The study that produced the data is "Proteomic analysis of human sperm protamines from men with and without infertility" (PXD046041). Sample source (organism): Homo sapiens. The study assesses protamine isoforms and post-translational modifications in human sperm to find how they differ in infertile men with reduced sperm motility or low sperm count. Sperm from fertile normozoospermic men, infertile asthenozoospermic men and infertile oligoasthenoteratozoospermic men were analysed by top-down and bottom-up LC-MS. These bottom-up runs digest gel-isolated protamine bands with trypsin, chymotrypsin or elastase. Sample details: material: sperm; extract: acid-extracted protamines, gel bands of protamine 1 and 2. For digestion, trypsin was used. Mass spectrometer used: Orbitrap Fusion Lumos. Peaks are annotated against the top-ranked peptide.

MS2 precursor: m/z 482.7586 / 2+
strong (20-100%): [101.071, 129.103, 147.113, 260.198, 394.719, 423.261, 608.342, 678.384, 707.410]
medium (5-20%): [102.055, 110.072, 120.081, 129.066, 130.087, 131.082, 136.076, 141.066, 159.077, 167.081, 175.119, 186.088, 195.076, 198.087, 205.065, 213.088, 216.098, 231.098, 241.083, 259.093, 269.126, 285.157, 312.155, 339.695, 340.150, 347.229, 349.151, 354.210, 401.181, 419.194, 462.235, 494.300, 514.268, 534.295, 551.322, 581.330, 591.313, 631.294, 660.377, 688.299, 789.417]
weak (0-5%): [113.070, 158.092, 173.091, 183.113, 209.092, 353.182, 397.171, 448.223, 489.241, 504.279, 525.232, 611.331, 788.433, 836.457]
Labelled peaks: {"immonium Q": 101.071, "immonium F": 120.081, "y1-H2O": 129.103, "y1-NH3": 130.087, "a2": 131.082, "b2-H2O": 141.066, "y1": 147.113, "b2": 159.077, "y2": 260.198, "b3-H2O": 269.126, "y6^2+": 339.695, "y3": 347.229, "y7-H2O^2+": 394.719, "internal PSFS": 419.194, "y4": 494.300, "y5": 581.330, "y6-H2O": 660.377, "y6": 678.384, "b7-NH3": 688.299, "y7-H2O": 788.433, "y7-NH3": 789.417}
Sequence: ASQPSFSIK
Match probability: 99%
Modified residues: none | Chemical formula: C43H69N11O14 | Theoretical neutral mass: 963.5025 Da | Precursor error: +0.1 ppm | Intensity explained: 44% | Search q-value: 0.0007 | Observed mass: 963.503 Da